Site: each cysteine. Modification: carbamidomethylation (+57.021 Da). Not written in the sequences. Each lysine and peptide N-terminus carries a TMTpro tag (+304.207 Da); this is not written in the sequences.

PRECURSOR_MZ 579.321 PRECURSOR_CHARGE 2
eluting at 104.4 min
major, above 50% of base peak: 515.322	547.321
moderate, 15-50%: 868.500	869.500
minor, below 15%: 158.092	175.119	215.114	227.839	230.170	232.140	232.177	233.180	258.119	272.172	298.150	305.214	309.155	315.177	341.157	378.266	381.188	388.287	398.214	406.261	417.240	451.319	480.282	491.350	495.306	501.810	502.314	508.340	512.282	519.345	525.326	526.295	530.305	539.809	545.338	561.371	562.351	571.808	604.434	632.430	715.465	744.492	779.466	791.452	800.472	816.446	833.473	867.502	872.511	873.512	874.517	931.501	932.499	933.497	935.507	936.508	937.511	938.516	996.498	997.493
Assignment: TILM(ox)M(ox)GR
Match confidence: fairly confident, 90%
Alternative assignments: none close
Molecular formula: C42[13C]7H89N11[15N]2O14S2; Calculated mass: 1156.6269 Da; Explained intensity: 34%; Bonds covered: 6 of 6; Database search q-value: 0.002; Observed mass: 1156.627 Da; Order not shown by the fragments: none
Ion assignments: y1-NH3 = 158.092, y1 = 175.119, y2-NH3 = 215.114, y2 = 232.140, whole tag = 305.214, y3-CH4SO = 315.177, a1 = 378.266, b1 = 406.261, a2 = 491.350, b2 = 519.345, precursor-CH4SO++ = 547.321, a3 = 604.434, b3 = 632.430, b4-CH4SO = 715.465, b4 = 779.466

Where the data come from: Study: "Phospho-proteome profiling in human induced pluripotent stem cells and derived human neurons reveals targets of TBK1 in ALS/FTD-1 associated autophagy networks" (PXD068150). This sample is of Homo sapiens origin. The sample: method: TMTpro 18-plex, Orbitrap HCD MS2. The sample was digested using trypsin. MS2 fragmentation method: HCD.